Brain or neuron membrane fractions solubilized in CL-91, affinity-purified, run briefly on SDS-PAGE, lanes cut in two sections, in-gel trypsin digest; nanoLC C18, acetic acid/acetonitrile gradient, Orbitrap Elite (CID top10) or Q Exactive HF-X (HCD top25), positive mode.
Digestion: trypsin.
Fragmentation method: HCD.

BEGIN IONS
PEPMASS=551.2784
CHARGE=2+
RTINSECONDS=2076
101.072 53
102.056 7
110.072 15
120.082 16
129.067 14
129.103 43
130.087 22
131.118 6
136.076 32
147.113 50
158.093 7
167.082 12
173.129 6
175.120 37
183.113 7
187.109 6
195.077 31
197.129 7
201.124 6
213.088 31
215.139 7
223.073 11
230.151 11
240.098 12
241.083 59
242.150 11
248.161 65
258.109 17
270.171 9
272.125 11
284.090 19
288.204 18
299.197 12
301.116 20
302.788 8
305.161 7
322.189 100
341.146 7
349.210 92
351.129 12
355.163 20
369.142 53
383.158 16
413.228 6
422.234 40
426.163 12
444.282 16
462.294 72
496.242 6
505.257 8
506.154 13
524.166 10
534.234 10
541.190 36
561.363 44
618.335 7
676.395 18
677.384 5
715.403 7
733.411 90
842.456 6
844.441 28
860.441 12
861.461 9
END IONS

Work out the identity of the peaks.
y(1) 147.113
y(2) 248.161
y(3) 349.210
y(4) 462.294
y(5) 561.363
y(6) 676.395
y(7) 733.411
b(2) 241.083
b(3) 369.142
b(4) 426.163
b(5) 541.190
y(1)-H2O 129.103
y(1)-NH3 130.087
y(2)-H2O 230.151
y(4)-H2O 444.282
y(7)-H2O 715.403
y(8)-NH3 844.441
y(8)-H2O++ 422.234
b(2)-H2O 223.073
b(3)-H2O 351.129
b(5)-NH3 524.166
a(2) 213.088
a(3) 341.146
int LT-H2O 197.129
int LT 215.139
int EQ-H2O 240.098
int EQ 258.109
int GDV 272.125
int QGD 301.116
immonium Q 101.072
immonium E 102.056

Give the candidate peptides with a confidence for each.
{"[-17.0265]-QEQGDVLTTK": "99%"}

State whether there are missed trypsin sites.
No site was missed.

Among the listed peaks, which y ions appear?
y1, y2, y3, y4, y5, y6 and y7.